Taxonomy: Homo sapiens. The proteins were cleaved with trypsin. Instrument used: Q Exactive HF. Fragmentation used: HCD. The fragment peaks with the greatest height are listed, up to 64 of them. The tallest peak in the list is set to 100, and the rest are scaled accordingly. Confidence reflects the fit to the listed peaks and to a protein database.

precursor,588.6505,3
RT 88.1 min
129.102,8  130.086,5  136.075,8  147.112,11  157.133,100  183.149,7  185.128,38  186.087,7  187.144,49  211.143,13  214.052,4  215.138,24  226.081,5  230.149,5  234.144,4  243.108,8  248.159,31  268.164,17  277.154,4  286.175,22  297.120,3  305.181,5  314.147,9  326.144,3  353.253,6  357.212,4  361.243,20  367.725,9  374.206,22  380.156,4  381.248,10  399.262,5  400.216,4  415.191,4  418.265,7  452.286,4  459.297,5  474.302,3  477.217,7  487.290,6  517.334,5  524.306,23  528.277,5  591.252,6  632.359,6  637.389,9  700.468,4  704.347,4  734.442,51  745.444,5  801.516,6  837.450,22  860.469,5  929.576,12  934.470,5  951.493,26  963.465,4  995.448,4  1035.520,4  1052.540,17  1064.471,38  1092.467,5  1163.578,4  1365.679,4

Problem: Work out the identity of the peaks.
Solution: 129.102 y1-H2O, 130.086 y1-NH3, 136.075 imm. Y, 147.112 y1, 157.133 a2, 183.149 int PL-CO, 185.128 b2, 186.087 int AN, 187.144 int IT-CO, 211.143 int PL, 215.138 int IT, 230.149 y2-H2O, 243.108 int NQ, 248.159 y2, 268.164 b3-H2O, 277.154 int LY, 286.175 b3, 314.147 int ANQ, 361.243 y3, 367.725 y6^2, 374.206 int PLY, 381.248 b4-H2O, 399.262 b4, 400.216 int TIAN, 415.191 int ANQT, 452.286 b5-H2O, 477.217 int CPLY, 487.290 int PLYI, 524.306 y4, 637.389 y5, 734.442 y6, 837.450 y7, 934.470 y8-NH3, 951.493 y8, 1035.520 y9-NH3, 1052.540 y9, 1163.578 y10-NH3, 1365.679 y12

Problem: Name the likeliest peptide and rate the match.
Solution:
#1 AITIANQTNCPLYITK (confidence 0.99)

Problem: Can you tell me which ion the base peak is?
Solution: Identity of m/z 157.133: a2 - the first 2 residues (AI), charge 1+, minus CO.

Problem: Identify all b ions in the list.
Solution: b2, b3 and b4.

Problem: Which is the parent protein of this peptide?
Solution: Dihydropyrimidinase-related protein 2 (DPYSL2, Q16555), residues 239 to 254.